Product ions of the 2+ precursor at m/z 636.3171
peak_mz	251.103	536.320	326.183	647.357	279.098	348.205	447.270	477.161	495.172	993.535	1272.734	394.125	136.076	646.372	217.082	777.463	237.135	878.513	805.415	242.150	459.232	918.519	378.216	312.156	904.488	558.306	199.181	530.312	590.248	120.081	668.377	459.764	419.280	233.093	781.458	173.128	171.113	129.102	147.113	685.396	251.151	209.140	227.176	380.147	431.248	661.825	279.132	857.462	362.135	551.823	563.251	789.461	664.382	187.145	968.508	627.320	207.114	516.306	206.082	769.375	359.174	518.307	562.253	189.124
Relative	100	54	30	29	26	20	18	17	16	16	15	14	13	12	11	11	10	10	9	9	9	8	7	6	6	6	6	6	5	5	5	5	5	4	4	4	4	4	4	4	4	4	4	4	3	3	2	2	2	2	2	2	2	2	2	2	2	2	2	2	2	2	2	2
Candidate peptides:
1) DYDTLQPLHVA | 99%
Residues the ladder does not order: D1-Y2, P7-L8, V10-A11
Fragment matches: 136.076 (imm Y); 171.113 (y2-H2O); 189.124 (y2); 209.140 (int(HV-CO)); 217.082 (int(DT)); 237.135 (int(HV)); 242.150 (int(LQ)); 251.103 (a2); 251.151 (int(LH)); 279.098 (b2); 326.183 (y3); 348.205 (int(PLH)); 362.135 (int(YDT-H2O)); 380.147 (int(YDT)); 394.125 (b3); 431.248 (y8-NH3^2); 447.270 (int(PLHV)); 477.161 (b4-H2O); 495.172 (b4); 536.320 (y5); 590.248 (b5-H2O); 647.357 (y6-NH3); 664.382 (y6); 777.463 (y7); 878.513 (y8); 993.535 (y9)

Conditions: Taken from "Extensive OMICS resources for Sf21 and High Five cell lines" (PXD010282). Organisms in this study: Spodoptera frugiperda and Trichoplusia ni. The sample: strain: High Five; material: cells; extract: tryptic peptides, high pH reversed-phase prefractionated; method: MaxQuant Andromeda peak list, HCD FTMS. Digestion of the proteins employed trypsin. Charge deconvolution was applied to those fragments whose charge was readable.